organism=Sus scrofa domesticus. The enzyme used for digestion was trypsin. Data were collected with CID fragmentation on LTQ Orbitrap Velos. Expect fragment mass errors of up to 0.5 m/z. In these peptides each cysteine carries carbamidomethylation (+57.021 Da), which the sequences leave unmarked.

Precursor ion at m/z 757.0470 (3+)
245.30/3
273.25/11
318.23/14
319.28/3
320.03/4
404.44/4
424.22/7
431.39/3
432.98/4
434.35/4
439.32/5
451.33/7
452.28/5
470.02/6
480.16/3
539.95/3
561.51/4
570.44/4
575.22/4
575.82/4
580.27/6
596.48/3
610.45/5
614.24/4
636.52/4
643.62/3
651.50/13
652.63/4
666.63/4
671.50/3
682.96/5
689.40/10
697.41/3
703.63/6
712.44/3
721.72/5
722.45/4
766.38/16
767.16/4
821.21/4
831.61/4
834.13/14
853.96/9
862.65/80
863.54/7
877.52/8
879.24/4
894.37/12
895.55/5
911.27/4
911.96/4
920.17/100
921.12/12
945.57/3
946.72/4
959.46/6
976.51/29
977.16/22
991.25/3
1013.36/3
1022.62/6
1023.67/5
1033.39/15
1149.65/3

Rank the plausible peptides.
1. GFLIDGYPREVKQGEEFER (99%)

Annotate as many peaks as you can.
b3 = 318.23; b4 = 431.39; y3 = 451.33; y9 2+ = 561.51; y4 = 580.27; y16 3+ = 651.50; y17 3+ = 689.40; y6 or b7 = 766.38; y13 2+ = 834.13; y14 2+ = 862.65; y7 = 894.37; y7 isotope = 895.55; y15 2+ = 920.17; y16 2+ = 976.51; y8 = 1022.62; y17 2+ = 1033.39

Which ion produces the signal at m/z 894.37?
The peak at m/z 894.37 is y7: the last 7 residues (QGEEFER), charge 1+.

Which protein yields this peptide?
Adenylate kinase isoenzyme 1 (AK1, P00571), residues 89 to 107; the same sequence is also encoded elsewhere (other genes: 4).

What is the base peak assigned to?
The m/z 920.17 peak is y15 2+, meaning the last 15 residues (DGYPREVKQGEEFER), charge 2+.

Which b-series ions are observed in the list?
b3 and b4.